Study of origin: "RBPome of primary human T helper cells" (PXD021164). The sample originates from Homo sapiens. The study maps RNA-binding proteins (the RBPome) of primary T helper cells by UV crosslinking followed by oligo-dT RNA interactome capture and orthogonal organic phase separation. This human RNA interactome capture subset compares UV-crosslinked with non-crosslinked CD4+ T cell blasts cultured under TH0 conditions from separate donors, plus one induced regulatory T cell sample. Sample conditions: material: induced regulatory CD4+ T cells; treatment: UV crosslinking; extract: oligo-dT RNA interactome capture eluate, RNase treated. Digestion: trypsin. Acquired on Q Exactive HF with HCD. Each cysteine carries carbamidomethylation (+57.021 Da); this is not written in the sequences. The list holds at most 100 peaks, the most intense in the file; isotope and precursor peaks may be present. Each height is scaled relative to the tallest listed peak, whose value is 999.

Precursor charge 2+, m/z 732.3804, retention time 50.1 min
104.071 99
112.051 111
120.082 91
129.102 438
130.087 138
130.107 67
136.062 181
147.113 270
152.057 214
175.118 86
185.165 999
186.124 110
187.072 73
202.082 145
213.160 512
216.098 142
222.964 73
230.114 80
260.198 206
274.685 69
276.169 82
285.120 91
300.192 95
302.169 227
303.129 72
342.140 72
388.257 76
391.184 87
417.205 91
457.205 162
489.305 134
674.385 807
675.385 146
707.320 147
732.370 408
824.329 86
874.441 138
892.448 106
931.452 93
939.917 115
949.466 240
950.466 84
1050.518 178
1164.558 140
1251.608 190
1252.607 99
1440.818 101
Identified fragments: 185.165 -> a2; 674.385 -> y6; 213.160 -> b2; 129.102 -> y1-H2O; 147.113 -> y1; 949.466 -> y8; 260.198 -> y2; 1251.608 -> y11; 1050.518 -> y9; 675.385 -> y6 isotope; 202.082 -> internal-SN; 216.098 -> internal-NT; 1164.558 -> y10; 130.087 -> y1-NH3; 874.441 -> y7-H2O; 489.305 -> y4; 892.448 -> y7; 1252.607 -> y11 isotope; 300.192 -> b3; 931.452 -> y8-H2O; 285.120 -> internal-SNT-H2O; 950.466 -> y8 isotope; 230.114 -> internal-QT; 388.257 -> y3; 303.129 -> internal-SNT; 130.107 -> y1-H2O isotope
Shortlist:
1. VLSNTGW(diox)GQTQIK (confidence 0.90)
PTMs: dioxidation on W7; Monoisotopic mass: 1462.7416 Da; Precursor error: +3.2 ppm; Cleavages seen: 10 of 12; Protein: Trinucleotide repeat-containing gene 6B protein (TNRC6B, Q9UPQ9); Residues: 617-629; Taxon: Homo sapiens